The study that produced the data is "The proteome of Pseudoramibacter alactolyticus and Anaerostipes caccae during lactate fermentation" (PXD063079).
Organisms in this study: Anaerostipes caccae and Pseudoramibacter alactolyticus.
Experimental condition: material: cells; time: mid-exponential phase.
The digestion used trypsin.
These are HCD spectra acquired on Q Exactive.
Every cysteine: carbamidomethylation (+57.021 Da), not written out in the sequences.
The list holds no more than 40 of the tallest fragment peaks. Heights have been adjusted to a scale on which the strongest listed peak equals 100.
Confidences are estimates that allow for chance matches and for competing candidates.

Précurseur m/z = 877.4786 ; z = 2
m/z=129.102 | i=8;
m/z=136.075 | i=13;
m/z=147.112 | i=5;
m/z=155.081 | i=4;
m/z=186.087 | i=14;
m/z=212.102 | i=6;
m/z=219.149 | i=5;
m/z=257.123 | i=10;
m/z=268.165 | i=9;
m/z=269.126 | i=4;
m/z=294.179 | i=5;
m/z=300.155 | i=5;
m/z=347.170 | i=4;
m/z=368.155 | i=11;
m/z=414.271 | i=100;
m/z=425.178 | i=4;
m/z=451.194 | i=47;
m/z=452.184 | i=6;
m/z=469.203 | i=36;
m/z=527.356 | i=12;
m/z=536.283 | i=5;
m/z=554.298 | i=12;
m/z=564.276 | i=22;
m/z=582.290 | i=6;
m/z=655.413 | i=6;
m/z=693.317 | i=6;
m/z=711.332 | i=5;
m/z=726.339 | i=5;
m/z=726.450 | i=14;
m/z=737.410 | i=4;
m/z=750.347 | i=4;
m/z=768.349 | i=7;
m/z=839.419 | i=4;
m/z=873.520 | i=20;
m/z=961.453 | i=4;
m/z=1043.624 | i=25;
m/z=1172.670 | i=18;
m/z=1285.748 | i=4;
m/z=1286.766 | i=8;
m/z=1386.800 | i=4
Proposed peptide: (pyro)-QAGQTLEGLFAQIPGLK
Estimated probability: 99%
Chemical formula: C80H128N20O24
Calculated monoisotopic mass: 1752.9410 Da
Bond coverage: 11 of 16
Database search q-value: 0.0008
Organism: Pseudoramibacter alactolyticus
Measured neutral mass: 1752.943 Da
Order not shown by the fragments: Q1-Q4, P14-L16
Labelled peaks:
m/z=129.102 | i=8 | ion=y1-H2O;
m/z=136.075 | i=13 | ion=none;
m/z=147.112 | i=5 | ion=y1;
m/z=155.081 | i=4 | ion=a2;
m/z=186.087 | i=14 | ion=internal GQ;
m/z=212.102 | i=6 | ion=a3;
m/z=219.149 | i=5 | ion=none;
m/z=257.123 | i=10 | ion=internal AGQ;
m/z=268.165 | i=9 | ion=internal IPG;
m/z=269.126 | i=4 | ion=none;
m/z=294.179 | i=5 | ion=none;
m/z=300.155 | i=5 | ion=internal LEG;
m/z=347.170 | i=4 | ion=internal FAQ;
m/z=368.155 | i=11 | ion=b4;
m/z=414.271 | i=100 | ion=y4;
m/z=425.178 | i=4 | ion=none;
m/z=451.194 | i=47 | ion=b5-H2O;
m/z=452.184 | i=6 | ion=none;
m/z=469.203 | i=36 | ion=b5;
m/z=527.356 | i=12 | ion=y5;
m/z=536.283 | i=5 | ion=none;
m/z=554.298 | i=12 | ion=none;
m/z=564.276 | i=22 | ion=b6-H2O;
m/z=582.290 | i=6 | ion=b6;
m/z=655.413 | i=6 | ion=y6;
m/z=693.317 | i=6 | ion=b7-H2O;
m/z=711.332 | i=5 | ion=b7;
m/z=726.339 | i=5 | ion=none;
m/z=726.450 | i=14 | ion=y7;
m/z=737.410 | i=4 | ion=none;
m/z=750.347 | i=4 | ion=b8-H2O;
m/z=768.349 | i=7 | ion=b8;
m/z=839.419 | i=4 | ion=none;
m/z=873.520 | i=20 | ion=y8;
m/z=961.453 | i=4 | ion=none;
m/z=1043.624 | i=25 | ion=y10;
m/z=1172.670 | i=18 | ion=y11;
m/z=1285.748 | i=4 | ion=y12;
m/z=1286.766 | i=8 | ion=none;
m/z=1386.800 | i=4 | ion=y13